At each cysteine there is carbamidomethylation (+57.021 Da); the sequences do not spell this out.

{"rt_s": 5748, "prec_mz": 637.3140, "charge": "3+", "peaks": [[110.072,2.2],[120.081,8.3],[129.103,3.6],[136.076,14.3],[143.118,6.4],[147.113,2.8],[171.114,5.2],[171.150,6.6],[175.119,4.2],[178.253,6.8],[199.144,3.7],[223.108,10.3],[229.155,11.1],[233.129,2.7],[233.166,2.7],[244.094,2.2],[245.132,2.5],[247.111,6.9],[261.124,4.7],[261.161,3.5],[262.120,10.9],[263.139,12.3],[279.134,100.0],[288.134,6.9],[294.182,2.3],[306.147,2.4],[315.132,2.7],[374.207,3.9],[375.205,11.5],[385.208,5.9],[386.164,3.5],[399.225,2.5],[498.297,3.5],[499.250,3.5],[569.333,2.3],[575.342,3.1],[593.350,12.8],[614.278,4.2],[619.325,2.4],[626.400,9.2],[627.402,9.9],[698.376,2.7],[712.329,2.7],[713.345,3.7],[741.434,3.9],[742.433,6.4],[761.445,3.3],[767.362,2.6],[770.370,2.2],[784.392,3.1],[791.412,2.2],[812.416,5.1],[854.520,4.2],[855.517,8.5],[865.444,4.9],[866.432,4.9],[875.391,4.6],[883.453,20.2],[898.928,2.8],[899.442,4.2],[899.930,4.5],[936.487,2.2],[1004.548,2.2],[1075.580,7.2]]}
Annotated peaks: y1 +K at 147.113, y2 +F at 294.182, y9 at 865.444, y10 +A at 936.487, y17^2+ at 898.928, b2 +LG at 171.114, b6 at 712.329, b7 +Y at 875.391, y1-H2O at 129.103, a2 at 143.118, F immonium at 120.081, Y immonium at 136.076
Ranked matches: {"LGYQDIYVAGGDGLTAFK plus a sodium ion in place of a proton (+21.982 Da), site not determined": "40%"}

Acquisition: The sample was obtained from Moorella thermoacetica ATCC 39073. Sample details: strain: ATCC 39073. enzyme=trypsin. Instrument: Orbitrap Fusion Lumos; fragmentation: HCD.